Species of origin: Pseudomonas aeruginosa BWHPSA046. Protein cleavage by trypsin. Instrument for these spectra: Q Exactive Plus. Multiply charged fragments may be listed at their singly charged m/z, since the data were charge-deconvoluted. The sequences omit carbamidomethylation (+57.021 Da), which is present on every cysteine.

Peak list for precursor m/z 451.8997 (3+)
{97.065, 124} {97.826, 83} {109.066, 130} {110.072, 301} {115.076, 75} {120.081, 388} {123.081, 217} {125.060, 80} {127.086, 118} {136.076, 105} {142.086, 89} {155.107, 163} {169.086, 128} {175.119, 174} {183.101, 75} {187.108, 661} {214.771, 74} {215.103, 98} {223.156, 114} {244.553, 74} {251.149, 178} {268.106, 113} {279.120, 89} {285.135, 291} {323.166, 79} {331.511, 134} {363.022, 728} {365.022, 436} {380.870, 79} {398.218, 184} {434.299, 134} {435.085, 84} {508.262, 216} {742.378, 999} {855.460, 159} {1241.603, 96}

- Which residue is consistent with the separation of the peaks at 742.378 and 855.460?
  Gap 113.082: leucine or isoleucine (L/I), residue mass 113.084.

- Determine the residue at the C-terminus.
  The residue is arginine (R).

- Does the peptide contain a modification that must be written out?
  None to report.

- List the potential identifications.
  DVFHLPHWFR (prob. 0.99)

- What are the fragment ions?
  y1 (175.119); y3 (508.262); y4++ (323.166); y5 (742.378); y6 (855.460); y7+++ (331.511); b2 (215.103); a2 (187.108); int(HL-CO) (223.156); int(HL) (251.149); int(FH) (285.135); int(FHL) (398.218); imm(H) (110.072); imm(F) (120.081)